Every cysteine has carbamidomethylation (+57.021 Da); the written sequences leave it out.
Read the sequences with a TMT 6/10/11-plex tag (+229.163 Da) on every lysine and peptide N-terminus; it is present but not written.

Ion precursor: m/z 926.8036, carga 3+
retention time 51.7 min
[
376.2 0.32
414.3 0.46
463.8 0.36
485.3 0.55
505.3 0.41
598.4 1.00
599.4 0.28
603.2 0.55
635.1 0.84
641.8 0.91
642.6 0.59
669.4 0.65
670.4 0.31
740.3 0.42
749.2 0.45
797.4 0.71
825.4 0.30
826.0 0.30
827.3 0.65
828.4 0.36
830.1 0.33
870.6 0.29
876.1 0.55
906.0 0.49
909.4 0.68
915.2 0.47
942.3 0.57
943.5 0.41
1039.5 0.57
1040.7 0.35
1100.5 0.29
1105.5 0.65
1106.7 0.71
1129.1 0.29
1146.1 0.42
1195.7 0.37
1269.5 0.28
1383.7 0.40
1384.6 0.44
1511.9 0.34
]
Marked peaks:
603.2	y5
740.3	y6
827.3	y7
942.3	y8
1105.5	y9
749.2	y12++
870.6	y14++
485.3	b3
598.4	b4
669.4	b5
797.4	b6
1039.5	b8
414.3	b2 or y7++
599.4	b4 isotope
670.4	b5 isotope
828.4	y7 isotope
943.5	y8 isotope
1040.7	b8 isotope
Top hit: IAAIAQELNELDYYDSHNVNTR (confidence 99%)
Mass error: +2.4 ppm | Matched intensity: 48% | Backbone bonds with an ion: 11 of 21 | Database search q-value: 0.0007 | Protein match: Alpha-actinin-4 (ACTN4, O43707) | Measured neutral mass: 2777.389 Da | Specificity: one end was not made by the enzyme | Residues the ladder does not order: I1-A3, E7-L8, N9-E10, L11-Y13, N18-R22

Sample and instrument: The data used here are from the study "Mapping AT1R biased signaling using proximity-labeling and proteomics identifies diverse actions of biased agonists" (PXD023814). Sample origin: Homo sapiens. The sample: material: cells (streptavidin-enriched proximity-labeled proteins); genotype: doxycycline-inducible AT1R-APEX overexpression; extract: biotin-streptavidin enrichment; method: TMT multiplexed labeling, Orbitrap. The digestion used trypsin. The fragments were produced by CID. Fragments were measured at unit resolution, so match them within 0.5 m/z.